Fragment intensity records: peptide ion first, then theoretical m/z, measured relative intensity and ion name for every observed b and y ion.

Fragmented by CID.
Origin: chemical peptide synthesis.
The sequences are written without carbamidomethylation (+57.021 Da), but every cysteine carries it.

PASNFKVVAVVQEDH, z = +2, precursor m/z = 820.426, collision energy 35
256.129 : 1 b3;
271.104 : 7 y2;
370.172 : 5 b4;
399.193 : 1 y7++;
400.146 : 7 y3;
457.758 : 1 b9++;
498.261 : 3 y9++;
507.293 : 2 b10++;
517.241 : 18 b5;
528.205 : 18 y4;
562.309 : 4 y10++;
620.856 : 3 b12++;
627.273 : 77 y5;
635.843 : 4 y11++;
645.336 : 34 b6;
685.377 : 3 b13++;
692.865 : 7 y12++;
726.342 : 78 y6;
736.381 : 39 y13++;
742.891 : 25 b14++;
744.404 : 37 b7;
771.899 : 25 y14++;
797.379 : 100 y7;
843.472 : 45 b8;
896.447 : 74 y8;
914.509 : 31 b9;
995.516 : 83 y9;
1013.578 : 77 b10;
1112.646 : 65 b11;
1123.611 : 43 y10;
1240.705 : 19 b12;
1270.679 : 13 y11;
1369.747 : 22 b13;
1384.722 : 2 y12;
1471.754 : 2 y13;
1484.774 : 54 b14

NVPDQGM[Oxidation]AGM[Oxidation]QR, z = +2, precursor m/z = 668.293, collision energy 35
214.119 : 1 b2;
303.178 : 1 y2;
311.171 : 1 b3;
426.198 : 1 b4;
450.213 : 1 y3;
455.697 : 1 y8++;
507.234 : 1 y4;
513.211 : 1 y9++;
554.257 : 1 b5;
561.737 : 100 y10++;
578.271 : 1 y5;
611.271 : 1 y11++;
611.278 : 1 b6;
725.307 : 1 y6;
758.314 : 1 b7;
782.328 : 1 y7;
829.351 : 1 b8;
886.372 : 1 b9;
910.387 : 1 y8;
1025.414 : 1 y9;
1033.408 : 1 b10;
1122.467 : 7 y10;
1161.466 : 1 b11

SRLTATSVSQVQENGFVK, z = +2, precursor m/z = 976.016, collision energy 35
357.224 : 3 b3;
393.250 : 4 y3;
450.271 : 11 y4;
452.248 : 1 b9++;
458.272 : 6 b4;
516.278 : 4 b10++;
529.309 : 19 b5;
564.314 : 24 y5;
568.291 : 6 y10++;
630.357 : 19 b6;
661.341 : 4 y12++;
693.357 : 34 y6;
694.362 : 19 b13++;
717.389 : 14 b7;
747.383 : 5 y14++;
779.895 : 22 b15++;
816.457 : 41 b8;
821.415 : 23 y7;
853.429 : 15 b16++;
854.449 : 8 y16++;
902.963 : 22 b17++;
903.489 : 31 b9;
920.484 : 29 y8;
932.500 : 42 y17++;
1031.548 : 32 b10;
1048.542 : 10 y9;
1130.616 : 69 b11;
1135.574 : 36 y10;
1234.643 : 14 y11;
1258.675 : 100 b12;
1321.675 : 15 y12;
1387.718 : 33 b13;
1422.722 : 12 y13;
1493.759 : 5 y14;
1501.760 : 15 b14;
1558.782 : 8 b15;
1594.807 : 3 y15;
1705.850 : 21 b16;
1707.891 : 9 y16;
1804.919 : 12 b17;
1863.992 : 1 y17

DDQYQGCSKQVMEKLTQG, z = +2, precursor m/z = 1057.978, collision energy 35
305.146 : 1 y3;
359.120 : 11 b3;
418.230 : 4 y4;
517.271 : 2 y9++;
522.183 : 17 b4;
546.325 : 23 y5;
581.318 : 1 y10++;
605.743 : 1 b10++;
650.242 : 10 b5;
655.278 : 5 b11++;
675.367 : 15 y6;
707.263 : 9 b6;
720.798 : 4 b12++;
733.361 : 6 y13++;
785.319 : 7 b13++;
797.390 : 11 y14++;
806.408 : 45 y7;
849.367 : 15 b14++;
867.294 : 17 b7;
878.921 : 21 y15++;
905.909 : 100 b15++;
942.951 : 68 y16++;
954.326 : 25 b8;
956.432 : 49 b16++;
1000.464 : 87 y17++;
1020.462 : 89 b17++;
1033.535 : 16 y9;
1082.421 : 10 b9;
1161.630 : 25 y10;
1210.479 : 23 b10;
1248.662 : 16 y11;
1309.548 : 63 b11;
1408.692 : 8 y12;
1440.588 : 31 b12;
1465.714 : 41 y13;
1569.631 : 43 b13;
1593.772 : 5 y14;
1697.726 : 18 b14;
1756.836 : 1 y15;
1810.810 : 5 b15;
1911.858 : 1 b16

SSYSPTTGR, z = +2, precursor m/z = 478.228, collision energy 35
175.071 : 13 b2;
175.119 : 13 y1;
232.140 : 2 y2;
266.148 : 12 y5++;
309.664 : 2 y6++;
333.188 : 3 y3;
338.135 : 9 b3;
391.196 : 46 y7++;
425.167 : 48 b4;
434.236 : 6 y4;
434.712 : 6 y8++;
522.219 : 1 b5;
531.289 : 100 y5;
618.321 : 67 y6;
623.267 : 1 b6;
724.315 : 1 b7;
781.336 : 42 b8;
781.384 : 42 y7;
868.416 : 1 y8

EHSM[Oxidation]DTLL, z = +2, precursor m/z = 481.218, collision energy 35
132.102 : 1 y1;
245.186 : 13 y2;
251.092 : 2 b4++;
267.109 : 1 b2;
346.234 : 1 y3;
354.141 : 1 b3;
359.129 : 4 b6++;
415.671 : 72 b7++;
461.261 : 2 y4;
501.176 : 2 b4;
608.296 : 1 y5;
616.203 : 3 b5;
695.328 : 2 y6;
717.251 : 23 b6;
830.335 : 100 b7;
832.387 : 1 y7

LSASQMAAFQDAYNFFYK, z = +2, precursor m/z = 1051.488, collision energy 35
310.176 : 4 y2;
359.193 : 1 b4;
457.245 : 18 y3;
487.251 : 8 b5;
604.313 : 16 y4;
618.292 : 8 b6;
689.329 : 9 b7;
707.327 : 3 y11++;
718.356 : 29 y5;
760.366 : 13 b8;
808.366 : 3 y13++;
872.395 : 8 y14++;
881.419 : 36 y6;
907.434 : 19 b9;
915.911 : 22 y15++;
951.430 : 6 y16++;
952.456 : 27 y7;
1035.493 : 26 b10;
1067.483 : 49 y8;
1150.520 : 15 b11;
1195.542 : 64 y9;
1221.557 : 15 b12;
1342.610 : 100 y10;
1384.620 : 12 b13;
1413.647 : 86 y11;
1484.684 : 48 y12;
1498.663 : 9 b14;
1615.725 : 22 y13;
1645.732 : 14 b15;
1743.784 : 2 y14;
1792.800 : 6 b16;
1830.816 : 1 y15;
1901.853 : 1 y16;
1955.863 : 6 b17

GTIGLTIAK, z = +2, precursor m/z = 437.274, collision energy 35
147.113 : 5 y1;
159.076 : 11 b2;
218.150 : 8 y2;
272.160 : 5 b3;
273.186 : 1 y5++;
329.182 : 10 b4;
331.234 : 6 y3;
358.239 : 80 y7++;
408.763 : 12 y8++;
432.282 : 12 y4;
442.266 : 1 b5;
543.314 : 3 b6;
545.366 : 17 y5;
602.387 : 100 y6;
656.398 : 3 b7;
715.471 : 51 y7;
727.435 : 7 b8;
816.519 : 1 y8

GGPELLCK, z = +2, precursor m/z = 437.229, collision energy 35
147.113 : 2 y1;
212.103 : 1 b3;
267.159 : 1 y4++;
307.143 : 14 y2;
341.146 : 5 b4;
380.207 : 100 y6++;
408.718 : 3 y7++;
420.228 : 24 y3;
454.230 : 11 b5;
533.312 : 12 y4;
567.314 : 11 b6;
662.354 : 3 y5;
727.344 : 7 b7;
759.407 : 3 y6

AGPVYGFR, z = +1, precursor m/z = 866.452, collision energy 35
322.187 : 11 y2;
325.187 : 38 b4;
379.209 : 52 y3;
488.250 : 100 b5;
542.272 : 65 y4;
545.272 : 36 b6;
641.341 : 16 y5;
692.340 : 84 b7;
738.393 : 60 y6;
795.415 : 31 y7

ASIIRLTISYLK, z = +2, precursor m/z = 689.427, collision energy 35
260.197 : 17 y2;
272.160 : 2 b3;
378.242 : 1 b7++;
385.245 : 2 b4;
419.258 : 1 y7++;
423.260 : 13 y3;
434.784 : 1 b8++;
478.300 : 4 b9++;
497.308 : 2 y8++;
510.292 : 34 y4;
541.346 : 15 b5;
553.850 : 8 y9++;
559.832 : 7 b10++;
610.392 : 11 y10++;
616.374 : 3 b11++;
623.376 : 30 y5;
654.430 : 15 b6;
724.424 : 11 y6;
755.477 : 15 b7;
837.508 : 14 y7;
868.561 : 42 b8;
955.594 : 42 b9;
993.609 : 6 y8;
1106.693 : 4 y9;
1118.657 : 100 b10;
1219.777 : 1 y10;
1231.741 : 90 b11;
1306.809 : 1 y11